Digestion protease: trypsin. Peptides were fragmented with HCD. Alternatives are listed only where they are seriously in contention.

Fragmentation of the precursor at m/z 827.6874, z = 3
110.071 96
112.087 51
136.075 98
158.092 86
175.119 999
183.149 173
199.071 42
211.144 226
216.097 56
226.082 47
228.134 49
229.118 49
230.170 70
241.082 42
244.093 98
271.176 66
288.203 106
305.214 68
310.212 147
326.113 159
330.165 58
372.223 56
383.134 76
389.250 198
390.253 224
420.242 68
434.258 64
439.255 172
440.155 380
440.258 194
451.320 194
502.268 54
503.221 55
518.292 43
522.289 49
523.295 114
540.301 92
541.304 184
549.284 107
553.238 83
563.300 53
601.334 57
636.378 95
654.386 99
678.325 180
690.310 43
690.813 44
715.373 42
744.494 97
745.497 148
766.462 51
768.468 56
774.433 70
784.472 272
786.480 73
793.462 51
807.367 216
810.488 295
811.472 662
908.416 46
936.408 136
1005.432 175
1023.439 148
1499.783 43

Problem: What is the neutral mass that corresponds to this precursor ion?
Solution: The m/z less the proton mass (1.00728), all multiplied by 3, is 2480.040 Da.

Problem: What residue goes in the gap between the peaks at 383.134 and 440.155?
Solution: The residue matching the gap of 57.021 is glycine (G), residue mass 57.021.

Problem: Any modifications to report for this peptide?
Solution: Yes, this peptide carries a TMTpro tag on the N-terminus and trioxidation on C18.

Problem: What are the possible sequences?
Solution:
  [TMTpro]-EDEEESLNEVGYDDIGGC[Trioxidation]R [0.90]

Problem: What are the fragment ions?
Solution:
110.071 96 unknown
112.087 51 imm R-NH3
136.075 98 imm Y
158.092 86 y1-NH3
175.119 999 y1
183.149 173 unknown
199.071 42 unknown
211.144 226 unknown
216.097 56 unknown
226.082 47 unknown
228.134 49 internal IGG
229.118 49 unknown
230.170 70 unknown
241.082 42 unknown
244.093 98 unknown
271.176 66 unknown
288.203 106 unknown
305.214 68 tag ion
310.212 147 unknown
326.113 159 y2
330.165 58 internal ESL
372.223 56 unknown
383.134 76 y3
389.250 198 unknown
390.253 224 unknown
420.242 68 unknown
434.258 64 b1
439.255 172 unknown
440.155 380 y4
440.258 194 unknown
451.320 194 unknown
502.268 54 unknown
503.221 55 unknown
518.292 43 unknown
522.289 49 unknown
523.295 114 unknown
540.301 92 unknown
541.304 184 unknown
549.284 107 b2
553.238 83 y5
563.300 53 unknown
601.334 57 unknown
636.378 95 unknown
654.386 99 unknown
678.325 180 b3
690.310 43 unknown
690.813 44 unknown
715.373 42 unknown
744.494 97 unknown
745.497 148 unknown
766.462 51 unknown
768.468 56 unknown
774.433 70 unknown
784.472 272 unknown
786.480 73 unknown
793.462 51 unknown
807.367 216 b4
810.488 295 unknown
811.472 662 unknown
908.416 46 a5
936.408 136 b5
1005.432 175 b6-H2O
1023.439 148 b6
1499.783 43 unknown

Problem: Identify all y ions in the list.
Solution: y1, y2, y3, y4 and y5.

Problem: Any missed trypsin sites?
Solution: None present.

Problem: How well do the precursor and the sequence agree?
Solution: Taking 827.6892 as the calculated m/z, the error equals -2.2 ppm.